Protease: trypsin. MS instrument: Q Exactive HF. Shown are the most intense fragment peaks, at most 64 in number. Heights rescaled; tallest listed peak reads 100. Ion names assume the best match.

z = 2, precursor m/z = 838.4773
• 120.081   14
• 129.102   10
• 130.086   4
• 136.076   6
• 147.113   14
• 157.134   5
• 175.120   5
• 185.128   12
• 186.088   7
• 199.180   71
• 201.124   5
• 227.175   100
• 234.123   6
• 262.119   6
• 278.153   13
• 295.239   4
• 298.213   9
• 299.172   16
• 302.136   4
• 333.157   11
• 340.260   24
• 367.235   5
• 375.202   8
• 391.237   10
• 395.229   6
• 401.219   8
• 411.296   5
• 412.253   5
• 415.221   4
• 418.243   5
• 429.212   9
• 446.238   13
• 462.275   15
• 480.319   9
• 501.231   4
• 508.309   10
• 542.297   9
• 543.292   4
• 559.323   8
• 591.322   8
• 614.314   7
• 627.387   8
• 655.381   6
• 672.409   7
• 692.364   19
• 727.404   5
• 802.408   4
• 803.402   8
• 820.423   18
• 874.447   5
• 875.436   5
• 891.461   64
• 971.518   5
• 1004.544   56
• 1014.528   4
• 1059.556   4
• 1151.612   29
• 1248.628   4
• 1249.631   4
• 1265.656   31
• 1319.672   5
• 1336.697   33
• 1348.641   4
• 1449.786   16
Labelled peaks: 147.113 (y1 +K), 278.153 (y2 +M), 391.237 (y3 +L), 462.275 (y4 +A), 591.322 (y5 +E), 692.364 (y6 +T), 820.423 (y7 +Q), 891.461 (y8 +A), 446.238 (y8^2), 1004.544 (y9 +L), 1151.612 (y10 +F), 1265.656 (y11 +N), 1336.697 (y12 +A), 1449.786 (y13 +L), 227.175 (b2 +LL), 340.260 (b3 +L), 411.296 (b4 +A), 672.409 (b6 +NF), 129.102 (y1-H2O), 130.086 (y1-NH3), 802.408 (y7-H2O), 803.402 (y7-NH3), 1248.628 (y11-NH3), 1319.672 (y12-NH3), 508.309 (b5-NH3), 655.381 (b6-NH3), 199.180 (a2), 157.134 (int LA-CO), 185.128 (int LA), 186.088 (int AN), 234.123 (int NF-CO), 262.119 (int NF), 298.213 (int LLA), 299.172 (int LAN), 302.136 (int TEA), 333.157 (int ANF), 375.202 (int NFL), 412.253 (int LLAN), 415.221 (int TEAL), 120.081 (Imm-F), 1249.631 (y11-NH3 isotope)
Peptide: LLLANFLAQTEALMK (99%)
Modifications: none
Precursor mass error: +1.3 ppm
Explained intensity: 84%